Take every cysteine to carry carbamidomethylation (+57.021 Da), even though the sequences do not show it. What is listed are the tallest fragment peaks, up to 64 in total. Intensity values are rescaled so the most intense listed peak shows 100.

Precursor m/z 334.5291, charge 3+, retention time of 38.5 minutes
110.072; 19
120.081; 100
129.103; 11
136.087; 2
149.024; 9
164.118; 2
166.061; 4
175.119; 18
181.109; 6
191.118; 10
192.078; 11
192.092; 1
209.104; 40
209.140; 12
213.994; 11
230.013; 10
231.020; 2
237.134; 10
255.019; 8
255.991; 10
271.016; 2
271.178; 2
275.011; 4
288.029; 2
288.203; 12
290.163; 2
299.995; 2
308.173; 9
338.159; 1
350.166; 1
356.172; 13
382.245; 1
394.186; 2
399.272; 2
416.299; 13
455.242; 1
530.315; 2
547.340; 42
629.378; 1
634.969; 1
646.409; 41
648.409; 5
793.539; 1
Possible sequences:
1. FAHVMKLR 0.99
PTMs: none
Chemical formula: C46H76N14O9S
Cleavages seen: 5 of 7
Source protein: Procollagen galactosyltransferase 2 (COLGALT2, Q8IYK4)
Organism: Homo sapiens
Precursor neutral mass: 1000.565 Da
Matched peaks: 110.072 (immonium H) | 120.081 (immonium F) | 175.119 (y1) | 181.109 (int AH-CO) | 191.118 (a2) | 209.104 (int AH) | 209.140 (int HV-CO) | 237.134 (int HV) | 271.178 (y2-NH3) | 288.203 (y2) | 308.173 (int AHV) | 338.159 (b3-H2O) | 356.172 (b3) | 399.272 (y3-NH3) | 416.299 (y3) | 455.242 (b4) | 530.315 (y4-NH3) | 547.340 (y4) | 629.378 (y5-NH3) | 646.409 (y5)

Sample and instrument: The sample was sourced from Homo sapiens. The protease used was trypsin. How were the ions fragmented? By HCD.